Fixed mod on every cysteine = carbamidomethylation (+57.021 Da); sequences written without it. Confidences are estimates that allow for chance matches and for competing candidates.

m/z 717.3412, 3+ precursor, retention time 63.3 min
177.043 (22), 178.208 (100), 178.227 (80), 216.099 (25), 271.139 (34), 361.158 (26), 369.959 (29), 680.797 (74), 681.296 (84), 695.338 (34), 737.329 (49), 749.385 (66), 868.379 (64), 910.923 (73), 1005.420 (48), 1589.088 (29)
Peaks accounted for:
* 737.329 = y6
* 868.379 = y7 +M
* 1005.420 = y8 +H
* 910.923 = y15^2+
Proposed sequence: SK(gg)TTNTWVLHMDGENFR
Confidence in the match: 90%
Close rivals: none in contention
Mods: a diglycine remnant of ubiquitin on K2; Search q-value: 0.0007; Protein match: Fas apoptotic inhibitory molecule 1 (FAIM, Q9NVQ4); Protein positions: 94-110; Protein's organism: Homo sapiens; Stretches of unproven order: S1-K2, T3-L9, D12-R17

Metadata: Sampled organism(s): Homo sapiens. Sample conditions: strain: HEK293T; material: cells; genotype: mysterin RZ finger mutant (H4509A) overexpression; extract: K-ε-GG ubiquitin remnant peptide enrichment. enzyme=trypsin. The mass spectrometer used was Orbitrap Fusion Lumos, with HCD as the fragmentation method.